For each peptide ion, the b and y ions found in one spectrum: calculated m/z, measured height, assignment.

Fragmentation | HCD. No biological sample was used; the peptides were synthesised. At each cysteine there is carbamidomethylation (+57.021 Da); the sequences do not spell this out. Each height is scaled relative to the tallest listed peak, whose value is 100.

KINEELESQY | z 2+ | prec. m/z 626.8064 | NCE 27
182.081 : 82 y1;
242.186 : 6 b2;
307.661 : 3 b5^2;
310.140 : 20 y2;
356.229 : 8 b3;
364.203 : 5 b6^2;
397.172 : 17 y3;
428.724 : 16 b7^2;
472.240 : 13 b8^2;
485.272 : 13 b4;
526.214 : 3 y4;
536.269 : 1 b9^2;
614.314 : 45 b5;
639.298 : 3 y5;
727.398 : 73 b6;
768.341 : 1 y6;
856.441 : 100 b7;
943.473 : 32 b8;
1011.427 : 1 y8;
1071.532 : 38 b9

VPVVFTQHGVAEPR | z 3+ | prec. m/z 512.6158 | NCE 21
175.119 : 1 y1;
197.128 : 33 b2;
272.172 : 32 y2;
296.197 : 16 b3;
383.204 : 6 y7^2;
395.265 : 7 b4;
401.214 : 1 y3;
447.233 : 8 y8^2;
454.753 : 9 b8^2;
472.251 : 9 y4;
483.264 : 10 b9^2;
497.757 : 8 y9^2;
532.798 : 8 b10^2;
542.334 : 2 b5;
568.317 : 3 b11^2;
571.291 : 45 y10^2;
620.825 : 66 y11^2;
628.341 : 13 y6;
632.838 : 31 b12^2;
670.359 : 100 y12^2;
718.886 : 44 y13^2;
765.400 : 3 y7;
771.440 : 2 b7;
893.459 : 1 y8;
994.506 : 1 y9

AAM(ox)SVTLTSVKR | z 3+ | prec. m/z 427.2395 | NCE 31
143.081 : 30 b2;
175.119 : 22 y1;
245.161 : 6 y4^2;
290.117 : 6 b3;
295.685 : 12 y5^2;
303.214 : 11 y2;
352.227 : 10 y6^2;
402.282 : 13 y3;
402.751 : 33 y7^2;
452.285 : 9 y8^2;
476.217 : 1 b5;
489.314 : 50 y4;
495.801 : 20 y9^2;
569.318 : 9 y10^2;
577.265 : 3 b6;
590.362 : 100 y5;
604.837 : 3 y11^2;
703.446 : 38 y6;
804.494 : 96 y7;
903.562 : 14 y8;
990.594 : 16 y9

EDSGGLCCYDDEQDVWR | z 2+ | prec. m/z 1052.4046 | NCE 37
175.119 : 73 y1;
245.077 : 17 b2;
361.198 : 66 y2;
446.152 : 14 b5;
460.267 : 100 y3;
559.236 : 7 b6;
575.294 : 27 y4;
703.352 : 40 y5;
719.266 : 2 b7;
832.395 : 85 y6;
947.422 : 72 y7;
1062.449 : 64 y8;
1225.512 : 62 y9;
1385.543 : 54 y10;
1545.573 : 44 y11;
1658.657 : 4 y12;
1772.700 : 2 y14

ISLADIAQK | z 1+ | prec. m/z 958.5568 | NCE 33
147.113 : 13 y1;
201.123 : 36 b2;
275.171 : 23 y2;
314.207 : 19 b3;
346.208 : 75 y3;
385.245 : 23 b4;
459.293 : 51 y4;
500.271 : 100 b5;
574.320 : 28 y5;
613.356 : 15 b6;
645.357 : 14 y6;
684.393 : 11 b7;
758.441 : 11 y7;
845.473 : 9 y8

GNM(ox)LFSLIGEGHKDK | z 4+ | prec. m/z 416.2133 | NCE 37
147.113 : 31 y1;
172.072 : 16 b2;
262.140 : 29 y2;
264.150 : 4 y4^2;
292.661 : 14 y5^2;
319.107 : 77 b3;
385.693 : 60 y7^2;
390.235 : 31 y3;
432.191 : 15 b4;
442.235 : 31 y8^2;
527.294 : 16 y4;
579.260 : 3 b5;
584.315 : 45 y5;
666.292 : 3 b6;
713.358 : 10 y6;
770.379 : 100 y7;
883.463 : 15 y8